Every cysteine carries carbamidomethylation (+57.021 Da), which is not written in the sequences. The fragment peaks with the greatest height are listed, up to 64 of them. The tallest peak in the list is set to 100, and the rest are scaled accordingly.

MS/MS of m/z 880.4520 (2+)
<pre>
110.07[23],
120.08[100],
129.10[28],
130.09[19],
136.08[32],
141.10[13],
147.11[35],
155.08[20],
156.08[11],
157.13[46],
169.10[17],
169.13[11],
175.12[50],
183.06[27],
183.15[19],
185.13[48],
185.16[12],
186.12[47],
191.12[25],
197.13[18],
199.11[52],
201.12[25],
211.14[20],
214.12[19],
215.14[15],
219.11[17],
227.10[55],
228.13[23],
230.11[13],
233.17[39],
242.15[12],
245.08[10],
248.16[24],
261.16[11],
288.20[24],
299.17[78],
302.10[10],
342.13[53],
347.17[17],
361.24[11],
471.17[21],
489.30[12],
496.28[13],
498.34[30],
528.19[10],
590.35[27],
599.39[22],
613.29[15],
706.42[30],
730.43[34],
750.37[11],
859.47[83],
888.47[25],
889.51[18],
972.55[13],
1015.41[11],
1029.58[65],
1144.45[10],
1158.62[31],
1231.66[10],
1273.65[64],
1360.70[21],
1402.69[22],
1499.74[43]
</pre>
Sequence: LFPEDEGIEMTPILR
Confidence in the match: high
Modified residues: none
Chemical formula: C79H126N18O25S
Precursor error: +1.8 ppm
Protein: SFRICE_000865 (LOC118272647, A0A2H1VNZ9)
Observed mass: 1758.889 Da
Fragment ions:
| m/z | ion |
|---|---|
| 120.08 | F immonium |
| 859.47 | y7 |
| 1029.58 | y9 |
| 1273.65 | y11 |
| 342.13 | internal-PED |
| 175.12 | y1 |
| 1499.74 | y13 |
| 233.17 | a2 |
| 730.43 | y6 |
| 1158.62 | y10 |
| 498.34 | y4 |
| 288.20 | y2 |
| 1402.69 | y12 |
| 599.39 | y5 |
| 471.17 | internal-PEDE |
| 972.55 | y8 |
| 261.16 | b2 |
| 750.37 | y13++ |
| 302.10 | internal-DEG |
| 528.19 | internal-PEDEG |

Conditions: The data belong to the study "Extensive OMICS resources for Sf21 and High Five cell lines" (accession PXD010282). The study covers Spodoptera frugiperda and Trichoplusia ni. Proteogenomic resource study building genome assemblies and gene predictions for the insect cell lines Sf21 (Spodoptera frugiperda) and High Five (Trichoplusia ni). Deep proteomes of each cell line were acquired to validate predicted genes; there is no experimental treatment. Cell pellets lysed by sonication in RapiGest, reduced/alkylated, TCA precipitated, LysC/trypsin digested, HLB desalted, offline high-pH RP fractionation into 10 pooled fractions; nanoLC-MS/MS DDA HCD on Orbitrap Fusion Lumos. The sample: strain: Sf21; material: cells; extract: tryptic peptides, high pH reversed-phase prefractionated; method: MaxQuant Andromeda peak list, HCD FTMS. Proteins were proteolysed with trypsin. Fragment m/z values are singly charged equivalents where a charge could be assigned, and as recorded otherwise.